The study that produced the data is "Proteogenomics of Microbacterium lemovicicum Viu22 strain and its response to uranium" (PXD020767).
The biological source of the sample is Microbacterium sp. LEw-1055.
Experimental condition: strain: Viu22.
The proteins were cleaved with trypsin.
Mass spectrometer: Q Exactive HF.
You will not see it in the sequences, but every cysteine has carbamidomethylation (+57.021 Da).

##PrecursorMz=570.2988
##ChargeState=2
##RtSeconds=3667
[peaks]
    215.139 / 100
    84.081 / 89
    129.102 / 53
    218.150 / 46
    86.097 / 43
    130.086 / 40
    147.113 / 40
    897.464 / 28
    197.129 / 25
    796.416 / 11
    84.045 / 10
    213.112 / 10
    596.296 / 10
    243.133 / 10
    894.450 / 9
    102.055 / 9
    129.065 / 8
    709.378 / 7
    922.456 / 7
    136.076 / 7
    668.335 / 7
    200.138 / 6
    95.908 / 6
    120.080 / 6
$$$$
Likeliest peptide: ELTSLGLGEAK plus a sodium ion in place of a proton (+21.982 Da), site not determined, probable, 90%
Fragment matches:
imm(E-H2O) 84.045
imm(K-NH3) 84.081
imm(L/I) 86.097
a1 102.055
y1-H2O 129.102
y1-NH3 130.086
y1 147.113
y2-H2O 200.138
a2 215.139
y2 218.150
b2 243.133
y6 596.296
y7 709.378
y8 796.416
a9 894.450
y9 897.464
b9 922.456